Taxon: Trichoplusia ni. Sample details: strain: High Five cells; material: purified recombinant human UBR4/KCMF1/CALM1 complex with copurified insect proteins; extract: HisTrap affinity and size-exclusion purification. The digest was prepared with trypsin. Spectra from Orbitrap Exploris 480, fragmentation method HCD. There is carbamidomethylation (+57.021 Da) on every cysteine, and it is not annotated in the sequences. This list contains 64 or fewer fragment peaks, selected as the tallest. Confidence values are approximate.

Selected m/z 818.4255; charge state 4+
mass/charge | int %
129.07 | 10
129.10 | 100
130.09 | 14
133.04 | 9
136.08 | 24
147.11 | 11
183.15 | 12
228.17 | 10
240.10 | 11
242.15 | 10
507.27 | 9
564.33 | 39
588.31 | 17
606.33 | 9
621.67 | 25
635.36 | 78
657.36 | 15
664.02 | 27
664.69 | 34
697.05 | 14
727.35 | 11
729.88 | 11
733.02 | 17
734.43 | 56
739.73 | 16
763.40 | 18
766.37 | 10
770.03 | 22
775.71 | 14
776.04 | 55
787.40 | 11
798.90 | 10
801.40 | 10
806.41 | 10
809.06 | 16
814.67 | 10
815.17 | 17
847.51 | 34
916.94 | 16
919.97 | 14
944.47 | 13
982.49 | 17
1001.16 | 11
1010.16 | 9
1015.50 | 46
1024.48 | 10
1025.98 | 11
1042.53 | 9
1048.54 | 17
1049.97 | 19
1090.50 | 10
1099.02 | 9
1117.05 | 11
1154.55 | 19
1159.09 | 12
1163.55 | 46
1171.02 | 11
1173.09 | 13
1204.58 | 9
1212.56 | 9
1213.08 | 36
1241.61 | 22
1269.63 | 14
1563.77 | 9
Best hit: KVTAFVPRDGCLNHIEENDEVLVAGFGRK
Confidence: 90%
Molecular formula: C143H228N42O44S; Matched intensity: 32%; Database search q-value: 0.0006; From protein: Small ribosomal subunit protein uS12 (LOC113494599, A0A7E5VKI7); Position in protein: 80-108
Explained peaks: 129.10 [y1-18] | 635.36 [y6] | 734.43 [y7] | 564.33 [y5] | 847.51 [y8] | 1154.55 [b20-17^2+] | 130.09 [y1-17] | 775.71 [b20^3+] | 729.88 [b13^2+] | 147.11 [y1] | 228.17 [b2] | 133.04 [Imm-C(cam)]